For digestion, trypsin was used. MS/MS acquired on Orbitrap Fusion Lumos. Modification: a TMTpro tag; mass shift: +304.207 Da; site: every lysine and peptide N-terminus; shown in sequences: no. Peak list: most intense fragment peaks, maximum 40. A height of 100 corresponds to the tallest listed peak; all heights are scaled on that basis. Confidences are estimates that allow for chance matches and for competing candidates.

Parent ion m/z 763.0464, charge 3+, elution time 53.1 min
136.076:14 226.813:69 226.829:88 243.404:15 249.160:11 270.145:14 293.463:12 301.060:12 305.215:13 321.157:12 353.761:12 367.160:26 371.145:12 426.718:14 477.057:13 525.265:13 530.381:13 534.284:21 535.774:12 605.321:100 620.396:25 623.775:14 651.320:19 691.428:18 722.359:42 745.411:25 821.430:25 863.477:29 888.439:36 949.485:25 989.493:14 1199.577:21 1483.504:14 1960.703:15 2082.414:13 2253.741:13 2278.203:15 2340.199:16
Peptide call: NDAPGETVSYQVANAQYR - 99%
PTMs: only the fixed ones; Precursor mass error: -1.2 ppm; Order not fixed by the main ion series: N1-D2, P4-E6, S9-Y10, N14-R18
Fragment ions: 605.32 (b3), 722.36 (y6), 888.44 (b6), 949.49 (y8), 821.43 (y7), 534.28 (b2), 1199.58 (y10), 651.32 (y5), 136.08 (imm(Y)), 989.49 (b7), 305.22 (tag ion), 321.16 (y2-NH3)